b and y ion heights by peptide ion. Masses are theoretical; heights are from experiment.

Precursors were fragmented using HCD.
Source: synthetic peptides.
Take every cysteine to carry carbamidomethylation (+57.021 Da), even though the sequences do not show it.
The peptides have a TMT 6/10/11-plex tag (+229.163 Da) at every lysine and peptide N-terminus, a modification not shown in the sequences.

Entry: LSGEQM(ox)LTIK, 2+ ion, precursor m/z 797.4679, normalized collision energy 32
343.254 659 b1
376.276 999 y1
430.286 290 b2
487.308 140 b3
489.360 450 y2
590.407 450 y3
616.350 460 b4
703.492 290 y4
744.409 420 b5
850.527 60 y5
891.444 110 b6
978.586 50 y6
1004.528 80 b7
1105.576 100 b8
1107.628 20 y7
1164.650 40 y8
1218.660 100 b9
1251.682 120 y9

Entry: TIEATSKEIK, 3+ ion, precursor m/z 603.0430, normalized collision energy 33
331.218 679 b1
376.276 659 y1
444.302 280 b2
488.334 210 y4^2+
489.360 400 y2
531.850 330 y5^2+
573.345 519 b3
582.374 450 y6^2+
595.363 410 b7^2+
617.892 999 y7^2+
618.402 669 y3
644.382 140 b4
659.885 639 b8^2+
682.414 579 y8^2+
716.427 300 b9^2+
738.956 709 y9^2+
745.429 80 b5
832.461 30 b6

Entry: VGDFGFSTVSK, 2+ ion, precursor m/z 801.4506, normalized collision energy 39
329.239 370 b1
376.276 310 y1
386.260 120 b2
463.308 450 y2
501.287 999 b3
562.376 140 y3
648.355 90 b4
663.424 100 y4
705.377 130 b5
750.456 160 y5
852.445 90 b6
897.524 50 y6
939.477 70 b7
954.546 90 y7
1040.525 80 b8
1101.614 210 y8
1139.593 70 b9
1216.641 30 y9
1226.625 40 b10
1273.663 120 y10

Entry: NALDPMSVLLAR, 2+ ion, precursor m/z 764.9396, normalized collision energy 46
175.119 500 y1
246.156 100 y2
344.213 539 b1
359.240 50 y3
415.250 360 b2
472.324 60 y4
528.334 140 b3
571.393 60 y5
643.361 999 b4
658.425 40 y6
740.414 60 b5
789.465 20 y7
871.455 60 b6
886.518 749 y8
958.487 80 b7
1001.545 10 y9
1057.555 20 b8

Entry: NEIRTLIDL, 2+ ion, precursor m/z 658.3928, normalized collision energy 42
132.102 110 y1
247.129 270 y2
344.213 340 b1
360.213 20 y3
371.724 380 b4^2+
422.248 220 b5^2+
473.256 999 b2
478.790 340 b6^2+
535.332 190 b7^2+
586.340 400 b3
592.845 659 b8^2+
730.446 160 y6
742.441 10 b4
843.530 210 y7
956.573 80 b6
972.572 50 y8

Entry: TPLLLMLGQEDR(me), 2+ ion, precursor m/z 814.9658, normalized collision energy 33
189.135 430 y1
304.162 160 y2
331.218 999 b1
541.355 110 b3
618.284 150 y5
649.860 60 y11^2+
654.439 220 b4
731.368 80 y6
767.523 160 b5
862.409 160 y7
898.563 170 b6
975.493 210 y8
1011.647 80 b7
1068.669 40 b8
1088.577 120 y9
1196.727 30 b9
1201.661 60 y10
1298.714 799 y11
1325.770 40 b10
1440.797 110 b11

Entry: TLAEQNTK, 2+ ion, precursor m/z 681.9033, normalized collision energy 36
331.218 999 b1
376.276 500 y1
444.302 779 b2
477.323 500 y2
515.339 589 b3
591.366 450 y3
644.382 719 b4
719.425 679 y4
772.440 370 b5
848.468 509 y5
886.483 340 b6
919.505 869 y6
987.531 110 b7
1032.589 819 y7

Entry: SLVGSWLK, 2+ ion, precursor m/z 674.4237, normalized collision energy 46
317.202 999 b1
376.276 509 y1
430.286 709 b2
489.360 240 y2
529.355 270 b3
586.376 250 b4
673.408 250 b5
675.439 90 y3
762.471 50 y4
819.493 100 y5
859.488 50 b6
918.561 40 y6
972.572 20 b7
1031.645 10 y7

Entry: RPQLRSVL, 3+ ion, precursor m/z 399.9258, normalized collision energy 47
132.102 818 y1
193.639 381 b1^2+
231.170 109 y2
306.195 999 b3^2+
318.202 36 y3
358.227 36 y6^2+
362.737 436 b4^2+
386.271 272 b1
406.753 36 y7^2+
440.788 109 b5^2+
474.303 509 y4
483.324 872 b2
587.388 236 y5
611.383 145 b3
715.446 164 y6
724.467 254 b4
812.499 291 y7

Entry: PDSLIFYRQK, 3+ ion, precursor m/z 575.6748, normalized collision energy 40
330.721 20 y3^2+
376.276 430 y1
412.253 40 y4^2+
442.250 440 b2
485.787 50 y5^2+
504.334 370 y2
529.282 450 b3
542.329 50 y6^2+
598.871 40 y7^2+
611.345 80 b8^2+
642.366 999 b4
660.435 30 y3
675.374 10 b9^2+
699.901 50 y9^2+
755.450 500 b5
823.499 60 y4
902.518 190 b6
970.567 130 y5
1065.582 60 b7
1083.651 110 y6
1283.767 20 y8
1398.794 70 y9

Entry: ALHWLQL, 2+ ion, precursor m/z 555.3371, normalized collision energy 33
132.102 20 y1
260.160 170 y2
301.207 40 b1
369.218 829 b4^2+
373.245 30 y3
414.291 190 b2
425.760 400 b5^2+
489.790 330 b6^2+
551.350 999 b3
737.430 210 b4
850.514 180 b5

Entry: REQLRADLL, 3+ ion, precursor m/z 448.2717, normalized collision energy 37
132.102 999 y1
193.639 285 b1^2+
245.186 71 y2
258.161 143 b2^2+
322.190 214 b3^2+
378.732 214 b4^2+
456.782 71 b5^2+
492.301 214 b6^2+
515.314 143 b2
549.815 713 b7^2+
587.351 71 y5

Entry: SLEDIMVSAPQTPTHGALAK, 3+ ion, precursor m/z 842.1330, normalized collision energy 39
317.202 130 b1
376.276 350 y1
413.261 390 y6^2+
430.286 110 b2
447.313 400 y2
463.785 50 y7^2+
512.311 190 y8^2+
559.329 130 b3
560.397 290 y3
562.835 120 y9^2+
631.434 260 y4
674.356 999 b4
688.456 919 y5
710.909 50 y12^2+
754.425 20 y13^2+
787.440 889 b5
803.959 20 y14^2+
825.514 230 y6
918.480 719 b6
926.562 100 y7
1017.549 360 b7
1023.615 500 y8
1104.581 300 b8
1124.662 80 y9
1175.618 190 b9
1349.774 90 y11